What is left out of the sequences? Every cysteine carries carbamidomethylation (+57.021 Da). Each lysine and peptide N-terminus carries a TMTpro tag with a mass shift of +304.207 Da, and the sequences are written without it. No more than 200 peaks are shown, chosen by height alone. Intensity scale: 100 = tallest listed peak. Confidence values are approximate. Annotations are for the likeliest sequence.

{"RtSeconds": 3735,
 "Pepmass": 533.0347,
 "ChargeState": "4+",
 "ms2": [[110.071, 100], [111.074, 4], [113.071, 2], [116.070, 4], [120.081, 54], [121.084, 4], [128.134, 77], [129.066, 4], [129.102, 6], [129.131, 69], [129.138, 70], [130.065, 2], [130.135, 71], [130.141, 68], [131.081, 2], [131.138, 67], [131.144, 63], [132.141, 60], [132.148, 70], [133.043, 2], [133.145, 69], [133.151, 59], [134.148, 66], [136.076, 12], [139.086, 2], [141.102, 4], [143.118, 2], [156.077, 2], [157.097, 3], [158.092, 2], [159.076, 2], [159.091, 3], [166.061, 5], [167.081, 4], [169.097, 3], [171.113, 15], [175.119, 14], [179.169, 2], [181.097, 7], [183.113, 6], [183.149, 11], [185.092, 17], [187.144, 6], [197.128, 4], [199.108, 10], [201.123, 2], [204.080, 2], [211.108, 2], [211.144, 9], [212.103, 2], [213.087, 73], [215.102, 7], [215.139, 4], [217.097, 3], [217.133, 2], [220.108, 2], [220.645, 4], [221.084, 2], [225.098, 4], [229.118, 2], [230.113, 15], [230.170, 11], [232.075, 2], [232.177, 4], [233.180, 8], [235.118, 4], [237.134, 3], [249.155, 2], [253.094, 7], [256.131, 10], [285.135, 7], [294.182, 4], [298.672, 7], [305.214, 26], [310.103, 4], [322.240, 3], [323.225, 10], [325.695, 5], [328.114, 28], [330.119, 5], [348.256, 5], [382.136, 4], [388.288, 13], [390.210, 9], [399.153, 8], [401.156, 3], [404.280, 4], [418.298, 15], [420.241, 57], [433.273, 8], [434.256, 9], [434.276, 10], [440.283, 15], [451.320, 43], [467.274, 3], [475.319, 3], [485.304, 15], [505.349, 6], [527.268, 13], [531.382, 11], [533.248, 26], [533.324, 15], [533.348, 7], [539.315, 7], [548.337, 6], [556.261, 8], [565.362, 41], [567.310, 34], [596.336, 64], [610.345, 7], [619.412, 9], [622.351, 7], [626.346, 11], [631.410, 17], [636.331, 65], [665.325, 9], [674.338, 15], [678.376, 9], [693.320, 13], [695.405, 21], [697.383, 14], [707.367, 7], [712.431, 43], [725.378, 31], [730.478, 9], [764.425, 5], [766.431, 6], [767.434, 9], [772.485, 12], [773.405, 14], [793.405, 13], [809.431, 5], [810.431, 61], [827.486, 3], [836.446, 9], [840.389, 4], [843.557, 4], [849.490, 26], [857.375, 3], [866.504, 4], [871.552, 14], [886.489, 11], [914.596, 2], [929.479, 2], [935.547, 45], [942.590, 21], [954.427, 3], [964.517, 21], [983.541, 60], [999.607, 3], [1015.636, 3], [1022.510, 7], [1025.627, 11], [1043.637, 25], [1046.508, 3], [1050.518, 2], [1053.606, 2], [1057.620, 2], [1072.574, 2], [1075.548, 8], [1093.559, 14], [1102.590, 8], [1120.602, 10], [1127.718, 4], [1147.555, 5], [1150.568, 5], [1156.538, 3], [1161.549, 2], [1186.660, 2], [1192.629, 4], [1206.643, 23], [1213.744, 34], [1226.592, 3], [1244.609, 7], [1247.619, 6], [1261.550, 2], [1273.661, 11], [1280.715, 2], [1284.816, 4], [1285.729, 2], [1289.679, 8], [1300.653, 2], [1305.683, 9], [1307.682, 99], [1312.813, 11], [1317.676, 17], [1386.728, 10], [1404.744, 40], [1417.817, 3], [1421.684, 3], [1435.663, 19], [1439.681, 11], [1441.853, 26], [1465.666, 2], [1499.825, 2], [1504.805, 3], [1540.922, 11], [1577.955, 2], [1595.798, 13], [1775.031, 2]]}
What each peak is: y1 (451.320), y2 (565.362), y3 (712.431), y4 (849.490), y5 (964.517), y6 (1093.559), y7 (1206.643), y8 (1307.682), y9 (1404.744), b1 (420.241), b2 (567.310), b4 (725.378), y2-NH3 (548.337), y3-NH3 (695.405), y6-H2O (1075.548), y8-H2O (1289.679), y9-H2O (1386.728), b3-H2O (636.331), b4-H2O (707.367), a2 (539.315), a3 (626.346), a4 (697.383), internal SA-CO (131.081), internal AP-CO (141.102), internal SA (159.076), internal AP (169.097), internal PT-CO (171.113), internal PT-H2O (181.097), internal TL-CO (187.144), internal TL-H2O (197.128), internal PT (199.108), internal TL (215.139), internal DH-CO (225.098), internal DH (253.094), internal SAP (256.131), internal HF (285.135), internal EDH (382.136), internal PTLED (556.261), internal PTLEDH (693.320), imm. H (110.071), imm. F (120.081), intact tag (305.214), tag reporter (128.134), tag reporter (129.131), tag reporter (129.138), tag reporter (130.135), tag reporter (130.141), tag reporter (131.138), tag reporter (131.144), tag reporter (132.141), tag reporter (132.148), tag reporter (133.145), tag reporter (133.151), tag reporter (134.148), imm. H isotope (111.074), imm. F isotope (121.084)
Call: DFSAPTLEDHFNK
Probability: 99%
PTMs: only the fixed ones; Residues the ladder does not order: S3-A4

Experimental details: In terms of species, the sample is from Rattus norvegicus. Recorded for this sample: material: hippocampus; time: aged (70 weeks old at start); tmt mix: ethanol gavage and water gavage rats; fraction: 24. Proteins were cut into peptides with trypsin. Instrument = Q Exactive HF.